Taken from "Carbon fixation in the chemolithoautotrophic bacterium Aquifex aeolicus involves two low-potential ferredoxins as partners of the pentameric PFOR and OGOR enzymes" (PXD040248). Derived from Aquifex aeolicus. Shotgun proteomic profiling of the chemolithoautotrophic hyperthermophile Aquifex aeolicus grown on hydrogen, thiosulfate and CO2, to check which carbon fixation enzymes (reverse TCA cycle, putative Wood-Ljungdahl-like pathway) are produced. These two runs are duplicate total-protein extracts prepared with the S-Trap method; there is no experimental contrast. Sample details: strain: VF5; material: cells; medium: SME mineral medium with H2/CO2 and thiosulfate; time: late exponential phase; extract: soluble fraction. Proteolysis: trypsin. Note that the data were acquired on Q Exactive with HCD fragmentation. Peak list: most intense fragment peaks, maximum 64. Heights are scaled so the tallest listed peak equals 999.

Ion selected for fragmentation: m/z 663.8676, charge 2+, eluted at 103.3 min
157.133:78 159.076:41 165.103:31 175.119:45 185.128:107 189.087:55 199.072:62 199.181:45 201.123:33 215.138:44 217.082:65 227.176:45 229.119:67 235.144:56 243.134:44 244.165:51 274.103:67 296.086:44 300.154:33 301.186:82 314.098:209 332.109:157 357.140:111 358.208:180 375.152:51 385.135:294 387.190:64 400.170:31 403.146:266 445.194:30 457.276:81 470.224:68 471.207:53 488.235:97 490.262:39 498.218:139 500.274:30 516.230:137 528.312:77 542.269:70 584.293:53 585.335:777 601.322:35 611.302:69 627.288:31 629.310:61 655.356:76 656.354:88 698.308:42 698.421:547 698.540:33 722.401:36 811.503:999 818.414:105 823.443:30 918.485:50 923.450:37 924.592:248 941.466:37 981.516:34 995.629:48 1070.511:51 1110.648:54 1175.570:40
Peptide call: ESDAILLGAVGGPK (99%)
Modifications: none | Monoisotopic mass: 1325.7191 Da | Precursor mass error: +1.2 ppm | Share of listed intensity explained: 78% | Bond coverage: 11 of 13 | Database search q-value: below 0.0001 | Protein match: 3-isopropylmalate dehydrogenase (leuB, O66607) | Residues: 66-79 | Organism: Aquifex aeolicus | Residues the ladder does not order: E1-S2, P13-K14
Peak identities:
157.133 78 int AI-CO
159.076 41 ?
165.103 31 ?
175.119 45 ?
185.128 107 int AI
189.087 55 a2
199.072 62 b2-H2O
199.181 45 int IL-CO
201.123 33 ?
215.138 44 ?
217.082 65 b2
227.176 45 int IL
229.119 67 ?
235.144 56 ?
243.134 44 ?
244.165 51 y2
274.103 67 int SDA
296.086 44 ?
300.154 33 int DAI
301.186 82 y3
314.098 209 b3-H2O
332.109 157 b3
357.140 111 ?
358.208 180 y4
375.152 51 a4
385.135 294 b4-H2O
387.190 64 int SDAI
400.170 31 ?
403.146 266 b4
445.194 30 ?
457.276 81 y5
470.224 68 ?
471.207 53 ?
488.235 97 a5
490.262 39 ?
498.218 139 b5-H2O
500.274 30 ?
516.230 137 b5
528.312 77 y6
542.269 70 ?
584.293 53 ?
585.335 777 y7
601.322 35 a6
611.302 69 b6-H2O
627.288 31 ?
629.310 61 b6
655.356 76 prec-NH3++
656.354 88 ?
698.308 42 ?
698.421 547 y8
698.540 33 ?
722.401 36 ?
811.503 999 y9
818.414 105 ?
823.443 30 ?
918.485 50 ?
923.450 37 ?
924.592 248 y10
941.466 37 ?
981.516 34 ?
995.629 48 y11
1070.511 51 ?
1110.648 54 y12
1175.570 40 ?